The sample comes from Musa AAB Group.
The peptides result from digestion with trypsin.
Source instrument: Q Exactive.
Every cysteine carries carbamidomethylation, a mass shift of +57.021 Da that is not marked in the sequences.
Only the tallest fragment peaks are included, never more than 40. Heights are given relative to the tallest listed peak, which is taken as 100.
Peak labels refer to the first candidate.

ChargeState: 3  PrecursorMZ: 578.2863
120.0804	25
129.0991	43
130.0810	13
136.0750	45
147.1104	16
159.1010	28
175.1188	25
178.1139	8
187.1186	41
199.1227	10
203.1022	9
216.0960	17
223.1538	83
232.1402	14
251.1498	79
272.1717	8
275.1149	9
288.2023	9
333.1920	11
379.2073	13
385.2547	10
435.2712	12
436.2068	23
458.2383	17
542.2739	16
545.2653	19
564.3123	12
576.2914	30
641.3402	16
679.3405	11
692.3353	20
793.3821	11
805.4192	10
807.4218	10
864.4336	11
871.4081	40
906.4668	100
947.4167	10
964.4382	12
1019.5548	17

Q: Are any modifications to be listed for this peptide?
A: No.

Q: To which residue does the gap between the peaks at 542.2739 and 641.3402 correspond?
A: Peak-to-peak difference 99.0663; matches valine (V), residue mass 99.0684.

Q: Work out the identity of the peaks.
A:
120.0804	imm(F)
136.0750	imm(Y)
175.1188	y1
223.1538	a2
251.1498	b2
288.2023	y2
379.2073	b3
435.2712	y3
542.2739	b4
564.3123	y4
641.3402	b5
679.3405	y5
793.3821	y6
947.4167	y8-NH3
964.4382	y8

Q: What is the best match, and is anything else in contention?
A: LHQYVQGNNDEFIR
Match confidence: 0.99

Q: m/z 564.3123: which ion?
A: The identity of the m/z 564.3123 peak is y4: the last 4 residues (EFIR), charge 1+.

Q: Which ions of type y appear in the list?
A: y1, y2, y3, y4, y5, y6 and y8.

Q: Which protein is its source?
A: (wild Malaysian banana) hypothetical protein (GSMUA_86990.1, A0A8D6ZMX5, Musa acuminata), residues 152 to 165 (not unique: other genes encoding it, 2).

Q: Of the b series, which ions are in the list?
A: b2, b3, b4 and b5.